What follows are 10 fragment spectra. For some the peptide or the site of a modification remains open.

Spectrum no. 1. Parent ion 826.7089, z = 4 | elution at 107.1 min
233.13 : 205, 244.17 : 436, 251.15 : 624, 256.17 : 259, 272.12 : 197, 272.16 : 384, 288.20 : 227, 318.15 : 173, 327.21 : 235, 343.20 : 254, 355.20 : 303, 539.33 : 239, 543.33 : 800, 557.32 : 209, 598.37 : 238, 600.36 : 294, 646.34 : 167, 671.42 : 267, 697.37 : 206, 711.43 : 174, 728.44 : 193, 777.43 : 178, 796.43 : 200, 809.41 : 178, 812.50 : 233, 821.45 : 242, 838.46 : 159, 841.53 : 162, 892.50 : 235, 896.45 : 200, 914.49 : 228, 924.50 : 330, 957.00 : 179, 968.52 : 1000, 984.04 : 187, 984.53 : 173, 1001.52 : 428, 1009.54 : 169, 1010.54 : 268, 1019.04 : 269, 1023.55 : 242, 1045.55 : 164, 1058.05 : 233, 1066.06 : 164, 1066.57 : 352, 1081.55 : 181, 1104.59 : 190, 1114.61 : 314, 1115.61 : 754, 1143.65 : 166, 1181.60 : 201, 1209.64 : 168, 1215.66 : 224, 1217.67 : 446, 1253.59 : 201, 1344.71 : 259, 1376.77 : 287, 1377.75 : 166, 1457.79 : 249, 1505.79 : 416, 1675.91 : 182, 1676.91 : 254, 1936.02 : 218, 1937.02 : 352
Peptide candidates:
#1 TISALAIAALAEAATPYGIESFDSVLK[Carbamidomethyl]PLWK (prob. 30%)
#2 anything else (prob. 70%)
Measured neutral mass: 3302.806 Da
Interpreted peaks:
968.52 y16++
543.33 y4
1505.79 y12
272.16 y4++
1937.02 y16 iso1
355.20 b4-H2O
1376.77 y11
1019.04 y17++
1010.54 y17-NH3++
256.17 int. ALA
1676.91 y14 iso1
1457.79 y27-NH3++
539.33 b6-H2O
327.21 int. AIAA
812.50 b9
1936.02 y16
557.32 b6
1181.60 y21-NH3++
272.12 int. AEA
728.44 y5
1675.91 y14
1081.55 y19-NH3++
711.43 y5-NH3
318.15 int. PYG
1045.55 y18-H2O++
841.53 y6
838.46 y14++

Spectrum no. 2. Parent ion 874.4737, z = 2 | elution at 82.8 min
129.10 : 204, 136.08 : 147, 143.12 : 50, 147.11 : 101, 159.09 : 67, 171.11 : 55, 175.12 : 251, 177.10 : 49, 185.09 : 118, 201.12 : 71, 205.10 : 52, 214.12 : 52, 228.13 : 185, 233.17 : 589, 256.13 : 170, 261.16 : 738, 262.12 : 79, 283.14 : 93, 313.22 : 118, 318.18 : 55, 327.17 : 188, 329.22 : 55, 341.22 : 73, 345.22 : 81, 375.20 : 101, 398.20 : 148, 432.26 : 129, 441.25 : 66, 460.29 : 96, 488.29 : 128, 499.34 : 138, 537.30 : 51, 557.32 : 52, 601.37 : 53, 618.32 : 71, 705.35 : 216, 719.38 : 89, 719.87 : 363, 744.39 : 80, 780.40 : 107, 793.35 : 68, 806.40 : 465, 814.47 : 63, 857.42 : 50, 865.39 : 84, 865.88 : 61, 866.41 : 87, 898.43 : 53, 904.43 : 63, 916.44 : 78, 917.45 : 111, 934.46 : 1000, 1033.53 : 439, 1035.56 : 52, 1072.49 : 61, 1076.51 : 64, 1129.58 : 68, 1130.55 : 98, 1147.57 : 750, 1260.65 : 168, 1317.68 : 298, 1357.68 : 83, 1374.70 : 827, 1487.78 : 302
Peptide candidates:
#1 LFIGGLNVQTSE[Carbamidomethyl]SGLR (prob. 90%)
Measured neutral mass: 1746.933 Da
Interpreted peaks:
934.46 y8
1374.70 y13
1147.57 y10
261.16 b2
233.17 a2
806.40 y7
1033.53 y9
1487.78 y14
1317.68 y12
175.12 y1
705.35 y6
228.13 int. LN
1260.65 y11
432.26 y4
488.29 b5
375.20 int. FIGG
1130.55 y10-NH3
460.29 a5
1357.68 y13-NH3
345.22 y3
744.39 y14++
916.44 y8-H2O
341.22 int. IGGL
618.32 y5
814.47 b8
318.18 int. FIG
171.11 int. IG
601.37 b6
214.12 int. NV
143.12 int. IG-CO

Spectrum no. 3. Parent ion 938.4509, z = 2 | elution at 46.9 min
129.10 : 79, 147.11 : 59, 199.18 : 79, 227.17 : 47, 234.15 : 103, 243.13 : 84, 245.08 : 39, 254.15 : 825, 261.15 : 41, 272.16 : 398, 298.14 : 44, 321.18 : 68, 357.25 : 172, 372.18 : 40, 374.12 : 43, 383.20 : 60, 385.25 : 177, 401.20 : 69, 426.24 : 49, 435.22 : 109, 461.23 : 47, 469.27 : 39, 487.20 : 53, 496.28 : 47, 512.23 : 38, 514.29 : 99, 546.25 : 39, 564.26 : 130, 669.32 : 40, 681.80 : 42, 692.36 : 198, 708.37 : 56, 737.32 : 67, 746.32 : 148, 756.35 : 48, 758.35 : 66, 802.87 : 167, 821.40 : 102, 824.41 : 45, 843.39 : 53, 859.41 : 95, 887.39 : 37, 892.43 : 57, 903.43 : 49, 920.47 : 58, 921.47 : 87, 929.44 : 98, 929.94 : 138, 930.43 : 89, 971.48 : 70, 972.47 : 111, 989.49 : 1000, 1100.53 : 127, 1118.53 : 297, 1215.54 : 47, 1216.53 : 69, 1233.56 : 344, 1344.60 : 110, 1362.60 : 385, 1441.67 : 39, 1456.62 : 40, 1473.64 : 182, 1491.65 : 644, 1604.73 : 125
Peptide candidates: unknown
Measured neutral mass: 1874.887 Da

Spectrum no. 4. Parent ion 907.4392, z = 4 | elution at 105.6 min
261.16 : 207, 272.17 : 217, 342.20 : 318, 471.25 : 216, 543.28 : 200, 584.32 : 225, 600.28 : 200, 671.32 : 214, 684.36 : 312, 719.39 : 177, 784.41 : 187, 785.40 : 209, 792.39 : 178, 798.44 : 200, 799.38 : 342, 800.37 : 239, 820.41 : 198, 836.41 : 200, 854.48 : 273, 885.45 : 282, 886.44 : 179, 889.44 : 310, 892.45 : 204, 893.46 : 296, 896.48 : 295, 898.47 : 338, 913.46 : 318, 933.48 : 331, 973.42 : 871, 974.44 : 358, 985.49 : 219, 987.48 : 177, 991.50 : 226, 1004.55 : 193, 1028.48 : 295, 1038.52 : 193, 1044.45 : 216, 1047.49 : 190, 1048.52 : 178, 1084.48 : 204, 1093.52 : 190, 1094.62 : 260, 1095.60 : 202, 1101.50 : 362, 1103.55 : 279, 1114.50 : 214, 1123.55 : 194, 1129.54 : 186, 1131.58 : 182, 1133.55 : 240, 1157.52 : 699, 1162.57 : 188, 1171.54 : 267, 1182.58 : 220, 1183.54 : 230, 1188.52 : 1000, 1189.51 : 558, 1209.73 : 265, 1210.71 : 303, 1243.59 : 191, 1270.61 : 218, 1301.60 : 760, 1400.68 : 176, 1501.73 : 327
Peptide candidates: unassigned
Measured neutral mass: 3625.728 Da

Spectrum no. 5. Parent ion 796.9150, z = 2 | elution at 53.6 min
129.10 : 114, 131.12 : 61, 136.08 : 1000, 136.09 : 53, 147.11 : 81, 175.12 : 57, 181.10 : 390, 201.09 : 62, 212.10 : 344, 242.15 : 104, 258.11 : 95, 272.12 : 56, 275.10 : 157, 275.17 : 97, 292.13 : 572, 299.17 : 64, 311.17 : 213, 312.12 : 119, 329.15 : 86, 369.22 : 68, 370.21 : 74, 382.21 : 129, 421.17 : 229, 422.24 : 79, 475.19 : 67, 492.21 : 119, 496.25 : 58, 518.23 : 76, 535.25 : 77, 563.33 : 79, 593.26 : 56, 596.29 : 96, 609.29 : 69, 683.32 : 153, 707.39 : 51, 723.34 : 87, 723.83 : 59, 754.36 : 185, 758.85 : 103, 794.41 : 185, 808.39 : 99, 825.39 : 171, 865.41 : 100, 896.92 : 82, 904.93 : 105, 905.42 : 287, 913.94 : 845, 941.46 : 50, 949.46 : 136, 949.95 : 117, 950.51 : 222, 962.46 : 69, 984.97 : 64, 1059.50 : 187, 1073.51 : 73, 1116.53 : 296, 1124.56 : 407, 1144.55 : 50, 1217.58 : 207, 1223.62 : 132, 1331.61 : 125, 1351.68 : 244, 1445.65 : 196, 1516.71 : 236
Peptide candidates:
#1 LQGAVC[Propionamide]GVSSGPPPPR (prob. 90%)
Measured neutral mass: 1591.815 Da
Interpreted peaks:
1124.56 y11
1351.68 y14
950.51 y10
794.41 y8
683.32 b7-NH3
1223.62 y12
242.15 b2
563.33 y5
370.21 b4
369.22 y3
299.17 b3
175.12 y1
707.39 y7

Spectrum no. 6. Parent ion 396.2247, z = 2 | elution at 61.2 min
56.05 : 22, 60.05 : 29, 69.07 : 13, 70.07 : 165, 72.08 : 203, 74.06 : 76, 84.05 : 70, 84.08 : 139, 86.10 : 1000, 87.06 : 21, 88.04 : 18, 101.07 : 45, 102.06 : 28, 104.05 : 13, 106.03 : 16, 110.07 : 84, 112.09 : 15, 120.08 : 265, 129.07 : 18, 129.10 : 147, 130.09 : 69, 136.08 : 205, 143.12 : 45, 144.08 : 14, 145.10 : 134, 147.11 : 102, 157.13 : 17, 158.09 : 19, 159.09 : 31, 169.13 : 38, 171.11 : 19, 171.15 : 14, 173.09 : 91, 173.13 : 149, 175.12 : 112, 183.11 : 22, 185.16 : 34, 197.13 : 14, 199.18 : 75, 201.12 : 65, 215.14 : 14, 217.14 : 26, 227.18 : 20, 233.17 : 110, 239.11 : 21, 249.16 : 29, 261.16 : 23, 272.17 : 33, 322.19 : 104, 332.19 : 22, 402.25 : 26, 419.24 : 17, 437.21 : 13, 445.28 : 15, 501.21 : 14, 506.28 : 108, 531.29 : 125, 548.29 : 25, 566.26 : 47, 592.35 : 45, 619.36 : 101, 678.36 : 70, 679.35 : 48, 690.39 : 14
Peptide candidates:
#1 TALKAC[Carbamidomethyl]K (prob. 65%)
#2 anything else (prob. 35%)
Measured neutral mass: 790.435 Da
Interpreted peaks:
86.10 immonium L/I
129.10 y1-H2O
84.08 immonium K-NH3
145.10 a2
506.28 y4
147.11 y1
619.36 y5
173.09 b2
74.06 a1
130.09 y1-NH3
690.39 y6

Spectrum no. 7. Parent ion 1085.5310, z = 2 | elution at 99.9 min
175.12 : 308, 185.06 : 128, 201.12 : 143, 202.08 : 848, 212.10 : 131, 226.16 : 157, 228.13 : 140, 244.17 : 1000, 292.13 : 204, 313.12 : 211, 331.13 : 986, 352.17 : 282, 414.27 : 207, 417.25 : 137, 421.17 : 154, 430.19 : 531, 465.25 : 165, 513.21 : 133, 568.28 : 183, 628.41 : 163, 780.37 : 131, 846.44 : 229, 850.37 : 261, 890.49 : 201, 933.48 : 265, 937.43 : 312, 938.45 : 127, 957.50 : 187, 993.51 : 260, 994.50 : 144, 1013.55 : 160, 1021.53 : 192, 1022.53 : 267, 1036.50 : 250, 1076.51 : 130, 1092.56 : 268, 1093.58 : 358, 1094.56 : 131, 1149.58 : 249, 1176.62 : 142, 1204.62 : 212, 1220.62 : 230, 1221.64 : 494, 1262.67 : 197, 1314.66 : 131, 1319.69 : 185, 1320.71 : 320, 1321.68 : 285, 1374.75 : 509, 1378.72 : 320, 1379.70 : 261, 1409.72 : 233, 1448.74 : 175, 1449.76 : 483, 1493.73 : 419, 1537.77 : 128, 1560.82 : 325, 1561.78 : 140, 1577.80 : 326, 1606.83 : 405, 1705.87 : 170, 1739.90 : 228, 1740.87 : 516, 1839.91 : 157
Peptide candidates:
#1 NSEVYQ[Deamidated]EVQAMFDTLGIPK (prob. 55%)
#2 NSEVYQEVQ[Deamidated]AMFDTLGIPK (prob. 20%)
#3 NSEVYQEVQAMFDTLGIPK via the M+1 peak (prob. 20%)
Measured neutral mass: 2169.047 Da
Interpreted peaks, assuming the first:
244.17 y2
331.13 b3
202.08 b2
430.19 b4
1740.87 y15
1577.80 y14
1092.56 y10
1220.62 y11
313.12 b3-H2O
414.27 y4
890.49 y8
1021.53 y9
1319.69 y12
1448.74 y13
628.41 y6
226.16 y2-H2O
1839.91 y16
1076.51 precursor-H2O++
185.06 b2-NH3

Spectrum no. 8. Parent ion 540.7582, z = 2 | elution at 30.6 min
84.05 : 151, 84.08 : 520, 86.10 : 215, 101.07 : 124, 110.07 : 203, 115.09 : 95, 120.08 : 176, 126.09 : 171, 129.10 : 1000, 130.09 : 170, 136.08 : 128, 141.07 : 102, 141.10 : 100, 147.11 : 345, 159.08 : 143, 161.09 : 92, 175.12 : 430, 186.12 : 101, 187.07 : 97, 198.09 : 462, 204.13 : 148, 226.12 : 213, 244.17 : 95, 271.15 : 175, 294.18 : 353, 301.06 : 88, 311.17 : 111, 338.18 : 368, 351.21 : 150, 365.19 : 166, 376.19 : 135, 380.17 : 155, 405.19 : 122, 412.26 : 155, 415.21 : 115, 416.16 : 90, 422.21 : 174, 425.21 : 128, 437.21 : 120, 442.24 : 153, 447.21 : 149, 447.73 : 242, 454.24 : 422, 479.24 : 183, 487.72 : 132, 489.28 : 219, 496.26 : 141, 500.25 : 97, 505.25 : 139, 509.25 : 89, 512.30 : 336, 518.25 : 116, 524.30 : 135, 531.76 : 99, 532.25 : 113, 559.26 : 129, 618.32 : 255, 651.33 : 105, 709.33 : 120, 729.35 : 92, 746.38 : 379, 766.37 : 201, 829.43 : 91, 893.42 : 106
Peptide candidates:
#1 ADKDYH[Carbamidomethyl]FK (prob. 70%)
#2 anything else (prob. 30%)
Measured neutral mass: 1079.502 Da
Interpreted peaks:
129.10 y1-H2O
84.08 immonium K-NH3
294.18 y2
147.11 y1
447.73 y6++
110.07 immonium H
766.37 y5
120.08 immonium F
130.09 y1-NH3
159.08 a2
505.25 y7++
136.08 immonium Y
532.25 precursor-NH3++
651.33 y4
187.07 b2

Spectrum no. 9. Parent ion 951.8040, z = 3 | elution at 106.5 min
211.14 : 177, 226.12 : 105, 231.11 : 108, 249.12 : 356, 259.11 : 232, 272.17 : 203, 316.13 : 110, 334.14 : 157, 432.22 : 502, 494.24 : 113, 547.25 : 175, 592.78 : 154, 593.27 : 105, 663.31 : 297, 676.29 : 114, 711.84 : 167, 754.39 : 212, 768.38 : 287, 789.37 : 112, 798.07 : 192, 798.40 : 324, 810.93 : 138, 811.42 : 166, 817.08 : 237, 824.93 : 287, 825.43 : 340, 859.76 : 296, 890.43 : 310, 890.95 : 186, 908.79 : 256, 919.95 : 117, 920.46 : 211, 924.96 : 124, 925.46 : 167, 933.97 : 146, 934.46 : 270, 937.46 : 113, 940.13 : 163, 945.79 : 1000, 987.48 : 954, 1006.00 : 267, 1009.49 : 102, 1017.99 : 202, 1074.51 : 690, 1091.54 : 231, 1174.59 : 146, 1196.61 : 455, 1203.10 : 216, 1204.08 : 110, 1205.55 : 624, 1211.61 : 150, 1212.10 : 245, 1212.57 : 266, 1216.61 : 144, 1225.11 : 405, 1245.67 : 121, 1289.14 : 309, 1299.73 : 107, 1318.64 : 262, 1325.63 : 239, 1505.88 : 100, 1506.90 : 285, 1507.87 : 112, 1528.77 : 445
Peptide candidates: unknown
Measured neutral mass: 2852.390 Da

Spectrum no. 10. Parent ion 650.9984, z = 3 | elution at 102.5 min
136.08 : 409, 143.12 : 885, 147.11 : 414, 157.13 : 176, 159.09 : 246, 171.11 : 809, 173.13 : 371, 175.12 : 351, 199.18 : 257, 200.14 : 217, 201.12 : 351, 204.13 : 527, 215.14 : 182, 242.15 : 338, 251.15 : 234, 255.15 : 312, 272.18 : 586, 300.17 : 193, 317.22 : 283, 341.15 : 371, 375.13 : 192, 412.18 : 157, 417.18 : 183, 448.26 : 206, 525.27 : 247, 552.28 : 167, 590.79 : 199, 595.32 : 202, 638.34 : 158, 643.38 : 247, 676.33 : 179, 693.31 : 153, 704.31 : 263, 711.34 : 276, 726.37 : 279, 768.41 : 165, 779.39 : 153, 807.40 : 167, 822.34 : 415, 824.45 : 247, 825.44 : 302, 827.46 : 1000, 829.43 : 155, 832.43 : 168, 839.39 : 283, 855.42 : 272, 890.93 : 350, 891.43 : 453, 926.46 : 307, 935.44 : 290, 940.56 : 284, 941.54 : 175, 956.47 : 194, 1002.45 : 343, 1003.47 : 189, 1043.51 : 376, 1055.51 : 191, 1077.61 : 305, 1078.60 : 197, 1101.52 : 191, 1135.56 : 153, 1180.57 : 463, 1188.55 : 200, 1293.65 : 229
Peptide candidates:
#1 VAAC[Carbamidomethyl]E[Methyl]LLHSMVMFMLGK (prob. 85%)
#2 anything else (prob. 15%)
Measured neutral mass: 1949.973 Da
Interpreted peaks:
143.12 a2
171.11 b2
204.13 y2
1180.57 y10
891.43 y15++ iso1
147.11 y1
1043.51 y9
890.93 y15++
242.15 b3
926.46 y16++
825.44 y7
317.22 y3
726.37 y6
855.42 y14++
1293.65 y11
448.26 y4
595.32 y5
590.79 y10++
375.13 int. AC[Carbamidomethyl]E[Methyl]
417.18 int. C[Carbamidomethyl]E[Methyl]L

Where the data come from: The origin of the sample is Homo sapiens. Recorded for this sample: material: anti-Flag immunoprecipitate from whole-cell lysate; extract: Flag affinity pull-down, SDS-PAGE gel bands. Digestion enzyme: trypsin. Note that the data were acquired on Q Exactive HF with HCD fragmentation.